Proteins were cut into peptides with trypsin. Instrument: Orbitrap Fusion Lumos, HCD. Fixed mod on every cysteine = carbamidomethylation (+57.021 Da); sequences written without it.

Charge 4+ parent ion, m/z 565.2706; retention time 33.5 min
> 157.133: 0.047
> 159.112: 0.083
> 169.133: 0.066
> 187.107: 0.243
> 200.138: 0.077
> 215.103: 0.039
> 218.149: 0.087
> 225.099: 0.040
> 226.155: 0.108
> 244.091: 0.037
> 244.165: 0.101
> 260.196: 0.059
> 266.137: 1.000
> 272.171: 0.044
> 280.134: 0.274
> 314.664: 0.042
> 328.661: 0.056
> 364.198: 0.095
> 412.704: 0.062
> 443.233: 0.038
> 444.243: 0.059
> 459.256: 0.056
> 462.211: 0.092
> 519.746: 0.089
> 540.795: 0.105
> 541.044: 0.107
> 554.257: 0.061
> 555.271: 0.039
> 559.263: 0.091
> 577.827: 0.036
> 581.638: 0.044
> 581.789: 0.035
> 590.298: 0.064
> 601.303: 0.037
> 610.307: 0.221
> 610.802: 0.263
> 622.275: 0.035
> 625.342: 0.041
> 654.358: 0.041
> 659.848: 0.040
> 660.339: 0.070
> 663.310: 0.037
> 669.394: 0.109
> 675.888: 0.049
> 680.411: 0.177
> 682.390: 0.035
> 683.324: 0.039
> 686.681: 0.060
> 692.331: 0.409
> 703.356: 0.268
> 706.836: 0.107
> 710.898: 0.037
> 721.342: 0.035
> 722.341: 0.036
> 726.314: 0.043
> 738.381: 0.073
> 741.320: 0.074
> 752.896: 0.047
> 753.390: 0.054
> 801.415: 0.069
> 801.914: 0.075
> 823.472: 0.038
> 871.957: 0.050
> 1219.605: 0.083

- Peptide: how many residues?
  It has 21 residues.

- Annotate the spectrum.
  y2 +LK (260.20); y6 (680.41); y10++ (581.79); y11 +G (1219.61); y11++ (610.31); y12++ +V (659.85); y13++ +S (703.36); y14++ +V (752.90); y15++ +P (801.42); b2 +HS (225.10); y11-H2O++ (601.30); b5-H3PO4 (462.21); b6-H3PO4 (559.26); b6-H3PO4++ (280.13); b7-H3PO4++ (328.66); y15++ M+1 (801.91)

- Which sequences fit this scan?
  HSAPS[+79.9663]PPVSVGSEEHPHSVLK - good

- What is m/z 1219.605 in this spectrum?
  The peak at m/z 1219.605 is y11: the last 11 residues (GSEEHPHSVLK), charge 1+.